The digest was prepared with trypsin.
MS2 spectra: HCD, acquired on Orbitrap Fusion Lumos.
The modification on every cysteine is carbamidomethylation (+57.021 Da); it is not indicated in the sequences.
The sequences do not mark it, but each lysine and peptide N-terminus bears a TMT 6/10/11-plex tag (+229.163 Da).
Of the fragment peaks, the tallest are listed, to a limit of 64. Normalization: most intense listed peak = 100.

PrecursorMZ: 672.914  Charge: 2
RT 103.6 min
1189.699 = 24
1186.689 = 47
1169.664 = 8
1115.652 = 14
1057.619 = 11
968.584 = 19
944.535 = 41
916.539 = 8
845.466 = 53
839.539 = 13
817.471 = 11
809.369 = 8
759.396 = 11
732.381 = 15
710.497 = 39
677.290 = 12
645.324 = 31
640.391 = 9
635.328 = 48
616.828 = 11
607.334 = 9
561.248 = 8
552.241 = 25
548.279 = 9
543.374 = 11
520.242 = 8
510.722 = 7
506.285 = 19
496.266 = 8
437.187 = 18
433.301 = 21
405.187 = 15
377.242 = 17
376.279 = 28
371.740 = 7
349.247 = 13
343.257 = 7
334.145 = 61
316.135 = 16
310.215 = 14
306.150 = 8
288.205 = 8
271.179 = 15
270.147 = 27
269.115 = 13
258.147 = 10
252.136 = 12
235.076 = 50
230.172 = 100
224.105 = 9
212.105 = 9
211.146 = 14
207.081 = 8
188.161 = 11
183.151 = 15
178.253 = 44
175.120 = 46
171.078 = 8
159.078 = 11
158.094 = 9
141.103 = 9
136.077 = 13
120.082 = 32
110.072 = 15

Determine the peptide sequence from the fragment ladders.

At charge 2+, a precursor m/z of 672.914 gives a neutral mass of 1343.813 Da.

The y series is read from the C-terminus and starts from water plus a proton (19.018):
y1 175.120: +156.102 = R
y2 288.205: +113.085 = L/I
y(n) 710.497: +422.292 = residues left unassigned
y(n) 839.539: +129.042 = E
y(n) 968.584: +129.045 = E
The whole peptide (MH+) lies 376.24 above the last y ion, matching F with the terminal +229.16

Reading the b ions from the N-terminus, with a proton (1.007) as the start:
b1 377.242: +376.235 = F with the terminal +229.16
b2 506.285: +129.043 = E
b3 635.328: +129.043 = E
b4 732.381: +97.053 = P
b5 845.466: +113.085 = L/I
b6 944.535: +99.069 = V
b7 1057.619: +113.084 = L/I
Final b -> MH+ less water: 269.19 = possibly L/I + R

Matched peptide: FEEPIVILR. Calculated mass: 1343.802 Da. The steps do not tell L from I, so the letters chosen there are not shown by the ladders.

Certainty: very high, 99%
Annotated peaks:
m/z 175.120: y_1
m/z 288.205: y_2
m/z 710.497: y_6
m/z 839.539: y_7
m/z 968.584: y_8
m/z 377.242: b_1
m/z 506.285: b_2
m/z 635.328: b_3
m/z 732.381: b_4
m/z 845.466: b_5
m/z 944.535: b_6
m/z 1057.619: b_7
m/z 158.094: y_1-NH3
m/z 271.179: y_2-NH3
m/z 349.247: a_1
m/z 607.334: a_3
m/z 817.471: a_5
m/z 916.539: a_6
m/z 310.215: int PIV
m/z 120.082: Imm-F
m/z 230.172: cleaved tag